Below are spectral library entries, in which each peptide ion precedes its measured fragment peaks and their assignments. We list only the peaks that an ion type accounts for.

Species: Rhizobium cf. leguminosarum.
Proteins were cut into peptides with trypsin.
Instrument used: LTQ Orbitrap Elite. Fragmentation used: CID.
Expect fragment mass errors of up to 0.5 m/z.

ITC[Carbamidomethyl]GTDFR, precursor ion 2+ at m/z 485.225
mz 186.9 abund 106 (a2)
mz 214.9 abund 278 (b2)
mz 322.0 abund 681 (y2)
mz 357.0 abund 176 (b3-H2O)
mz 369.0 abund 94 (y6-H2O 2+)
mz 375.0 abund 49 (b3)
mz 378.0 abund 766 (y6 2+)
mz 428.5 abund 361 (y7 2+)
mz 476.1 abund 935 (precursor-H2O 2+)
mz 538.1 abund 89 (y4)
mz 595.2 abund 337 (y5)
mz 596.2 abund 109 (y5 13C)
mz 630.1 abund 90 (b6-H2O)
mz 648.1 abund 314 (b6)
mz 649.1 abund 65 (b6 13C)
mz 737.2 abund 59 (y6-H2O)
mz 755.2 abund 999 (y6)
mz 756.1 abund 311 (y6 13C)
mz 856.2 abund 166 (y7)
mz 857.2 abund 50 (y7 13C)
How sure: 99%